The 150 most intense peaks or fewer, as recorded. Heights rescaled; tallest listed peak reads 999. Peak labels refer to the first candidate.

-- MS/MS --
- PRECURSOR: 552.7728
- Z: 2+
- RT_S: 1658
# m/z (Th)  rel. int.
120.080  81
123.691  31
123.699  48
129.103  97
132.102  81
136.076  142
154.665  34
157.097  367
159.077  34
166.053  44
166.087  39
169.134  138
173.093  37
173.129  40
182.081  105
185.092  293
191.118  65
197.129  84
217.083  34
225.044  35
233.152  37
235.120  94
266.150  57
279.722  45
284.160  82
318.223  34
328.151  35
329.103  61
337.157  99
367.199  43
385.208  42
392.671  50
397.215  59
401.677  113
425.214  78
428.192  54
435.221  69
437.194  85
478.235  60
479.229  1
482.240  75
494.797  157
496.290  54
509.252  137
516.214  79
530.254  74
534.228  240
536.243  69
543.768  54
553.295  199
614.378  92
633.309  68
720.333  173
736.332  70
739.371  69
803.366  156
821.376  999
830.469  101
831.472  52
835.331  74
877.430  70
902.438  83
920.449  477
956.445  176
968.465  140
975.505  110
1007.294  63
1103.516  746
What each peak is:
- y_1, 182.081
- y_5, 534.228
- y_6, 633.309
- y_7, 720.333
- y_8, 821.376
- y_9, 920.449
- y_10++, 509.252
- b_2, 185.092
- b_3, 284.160
- b_4, 385.208
- y_5-H2O, 516.214
- y_8-H2O, 803.366
- y_9-H2O, 902.438
- b_3-H2O, 266.150
- b_4-H2O, 367.199
- a_2, 157.097
- precursor-H2O++, 543.768
- int GT, 159.077
- int PV-CO, 169.134
- int PV, 197.129
- int TSVH, 425.214
- Imm-Y, 136.076
Proposed peptide: SPVTSVHGGTY
Chance of being right: 99%
Chemical formula: C48H73N13O17
Error: +5.7 ppm
Share of listed intensity explained: 50%
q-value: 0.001
From protein: Leukocyte immunoglobulin-like receptor subfamily B member 4 (LILRB4, Q8NHJ6)
Order not shown by the fragments: H7-T10

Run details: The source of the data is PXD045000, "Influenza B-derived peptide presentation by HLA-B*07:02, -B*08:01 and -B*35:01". The material is from Homo sapiens. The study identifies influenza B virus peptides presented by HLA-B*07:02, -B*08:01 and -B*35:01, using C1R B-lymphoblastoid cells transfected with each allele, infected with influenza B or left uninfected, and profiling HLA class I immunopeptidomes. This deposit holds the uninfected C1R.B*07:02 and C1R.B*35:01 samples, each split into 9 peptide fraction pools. Experimental condition: strain: C1R.B*35:01; material: B-lymphoblastoid cells; genotype: transfected with HLA-B*35:01; treatment: uninfected; extract: HLA class I peptides immunopurified with W6/32 antibody; fraction: pool 9. No enzymatic digestion preceded the measurement of these peptides. The data come from Q Exactive.